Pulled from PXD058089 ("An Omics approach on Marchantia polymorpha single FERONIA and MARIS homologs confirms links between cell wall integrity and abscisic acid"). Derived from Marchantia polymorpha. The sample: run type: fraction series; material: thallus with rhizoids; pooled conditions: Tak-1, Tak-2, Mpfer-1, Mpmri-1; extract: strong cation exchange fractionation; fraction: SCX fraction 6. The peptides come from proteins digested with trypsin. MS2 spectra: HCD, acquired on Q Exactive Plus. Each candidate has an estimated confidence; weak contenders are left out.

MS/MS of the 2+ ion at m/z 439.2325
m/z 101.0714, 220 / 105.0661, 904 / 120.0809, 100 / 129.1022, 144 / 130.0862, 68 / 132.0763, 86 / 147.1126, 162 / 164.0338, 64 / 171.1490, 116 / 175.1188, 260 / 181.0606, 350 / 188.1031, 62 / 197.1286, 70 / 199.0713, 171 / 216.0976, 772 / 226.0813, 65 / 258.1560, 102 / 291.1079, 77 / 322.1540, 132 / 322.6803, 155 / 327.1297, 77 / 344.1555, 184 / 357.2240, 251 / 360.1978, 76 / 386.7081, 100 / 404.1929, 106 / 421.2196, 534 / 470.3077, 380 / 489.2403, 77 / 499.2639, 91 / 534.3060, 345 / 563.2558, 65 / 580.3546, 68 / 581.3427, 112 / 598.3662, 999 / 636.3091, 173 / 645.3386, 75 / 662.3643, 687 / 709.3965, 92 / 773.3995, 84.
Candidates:
1. SQQIVM[+15.9949]R (99%)
Modifications: oxidation on M6 | Chemical formula: C35H64N12O12S | Calculated monoisotopic mass: 876.4487 Da | Bonds covered: 5 of 6 | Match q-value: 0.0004 | Protein match: Subtilisin-like protease SBT5.3 (AXG93_1409s1070, A0A176WHY1) | Protein's organism: Marchantia polymorpha | Order taken from the database: S1-Q2
Peaks accounted for:
101.0714 → imm Q
175.1188 → y1
188.1031 → a2
199.0713 → b2-NH3
216.0976 → b2
258.1560 → y2-CH4SO
322.1540 → y2
327.1297 → b3-NH3
344.1555 → b3
357.2240 → y3-CH4SO
404.1929 → y3-NH3
421.2196 → y3
470.3077 → y4-CH4SO
534.3060 → y4
598.3662 → y5-CH4SO
645.3386 → y5-NH3
662.3643 → y5
773.3995 → y6-NH3